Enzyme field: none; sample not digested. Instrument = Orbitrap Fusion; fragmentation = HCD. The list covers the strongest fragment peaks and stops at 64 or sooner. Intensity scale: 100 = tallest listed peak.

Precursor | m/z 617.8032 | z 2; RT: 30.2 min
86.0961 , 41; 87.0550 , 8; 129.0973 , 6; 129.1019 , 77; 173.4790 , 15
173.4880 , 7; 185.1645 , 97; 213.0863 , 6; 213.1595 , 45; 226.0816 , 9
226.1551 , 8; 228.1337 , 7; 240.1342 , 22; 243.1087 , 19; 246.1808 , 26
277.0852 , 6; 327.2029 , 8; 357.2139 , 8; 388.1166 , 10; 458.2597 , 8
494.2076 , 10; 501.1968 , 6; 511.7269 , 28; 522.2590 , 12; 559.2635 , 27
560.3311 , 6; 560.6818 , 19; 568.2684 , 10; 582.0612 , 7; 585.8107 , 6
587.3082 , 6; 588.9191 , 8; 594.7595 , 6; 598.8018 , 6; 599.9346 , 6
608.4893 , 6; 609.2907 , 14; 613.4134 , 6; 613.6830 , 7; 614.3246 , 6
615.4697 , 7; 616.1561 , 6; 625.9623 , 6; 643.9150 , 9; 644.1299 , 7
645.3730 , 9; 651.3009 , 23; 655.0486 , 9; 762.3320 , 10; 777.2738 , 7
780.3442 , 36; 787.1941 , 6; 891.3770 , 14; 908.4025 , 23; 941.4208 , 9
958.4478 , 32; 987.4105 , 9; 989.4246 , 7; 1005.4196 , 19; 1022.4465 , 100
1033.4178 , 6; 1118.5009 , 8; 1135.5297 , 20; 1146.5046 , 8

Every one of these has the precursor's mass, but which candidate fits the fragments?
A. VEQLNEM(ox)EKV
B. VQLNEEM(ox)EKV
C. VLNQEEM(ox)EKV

C - VLNQEEM(ox)EKV.

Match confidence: high
Assigned peaks: imm L/I 86.0961; imm N 87.0550; a2 185.1645; b2 213.1595; int(LN) 228.1337; int(NQ) 243.1087; y2 246.1808; int(EM(ox)) 277.0852; b3 327.2029; y3-H2O 357.2139; y4-CH4SO 458.2597; int(NQEE) 501.1968; y8 2+ 511.7269; y4 522.2590; b9 2+ 559.2635; y9 2+ 568.2684; parent-NH3 2+ 609.2907; y5 651.3009; y6-H2O 762.3320; y6 780.3442; y7-NH3 891.3770; y7 908.4025; y8-CH4SO 958.4478; b8 989.4246; y8-NH3 1005.4196; y8 1022.4465; y9-NH3 1118.5009; y9 1135.5297